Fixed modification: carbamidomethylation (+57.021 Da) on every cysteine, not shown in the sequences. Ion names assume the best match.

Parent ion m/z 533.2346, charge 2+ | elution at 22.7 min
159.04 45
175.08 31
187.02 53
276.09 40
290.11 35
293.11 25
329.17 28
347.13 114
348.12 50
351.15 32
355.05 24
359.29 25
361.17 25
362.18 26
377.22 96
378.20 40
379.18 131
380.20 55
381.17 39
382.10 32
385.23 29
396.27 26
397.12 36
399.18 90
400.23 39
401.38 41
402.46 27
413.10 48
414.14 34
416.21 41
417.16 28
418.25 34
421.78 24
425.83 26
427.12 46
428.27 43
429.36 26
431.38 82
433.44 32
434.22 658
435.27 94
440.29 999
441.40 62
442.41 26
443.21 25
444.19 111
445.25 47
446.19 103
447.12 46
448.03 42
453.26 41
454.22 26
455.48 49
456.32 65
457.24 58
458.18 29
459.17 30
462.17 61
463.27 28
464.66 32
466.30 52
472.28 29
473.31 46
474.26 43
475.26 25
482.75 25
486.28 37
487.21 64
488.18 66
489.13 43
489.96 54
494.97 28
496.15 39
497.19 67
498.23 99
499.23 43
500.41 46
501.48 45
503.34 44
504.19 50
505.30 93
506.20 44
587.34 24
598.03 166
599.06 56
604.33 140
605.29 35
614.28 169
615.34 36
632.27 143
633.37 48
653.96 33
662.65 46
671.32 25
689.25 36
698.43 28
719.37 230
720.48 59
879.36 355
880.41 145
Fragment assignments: 175.08 y1 | 290.11 y2 | 377.22 y3 | 434.22 y4 | 604.33 y6 | 719.37 y7 | 879.36 y8 | 440.29 y8(2+) | 347.13 b3 | 462.17 b4 | 632.27 b6 | 689.25 b7 | 416.21 y4-H2O | 587.34 y6-NH3 | 431.38 y8-H2O(2+) | 329.17 b3-H2O | 444.19 b4-H2O | 614.28 b6-H2O | 671.32 b7-H2O | 435.27 y4 isotope | 605.29 y6 isotope | 615.34 b6-H2O isotope | 633.37 b6 isotope | 720.48 y7 isotope | 880.41 y8 isotope
Candidates: {"SVCDAVGSDR": "99%"}
Modified residues: only the fixed ones | Chemical formula: C40H68N14O18S | Calculated monoisotopic mass: 1064.4557 Da | Mass error: -1.0 ppm | Bonds covered: 7 of 9 | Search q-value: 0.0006 | Protein match: Prostaglandin F2alpha synthase (TCDM_00059, V5BT91) | Species: Trypanosoma cruzi | Precursor neutral mass: 1064.455 Da

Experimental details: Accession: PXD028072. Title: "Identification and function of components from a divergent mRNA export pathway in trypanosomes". Organism(s): Trypanosoma cruzi Dm28c. Sample details: strain: Dm28c; genotype: wild type. Proteins were cut into peptides with trypsin. Data were collected on LTQ Orbitrap XL ETD. Fragments were measured at unit resolution, so match them within 0.5 m/z.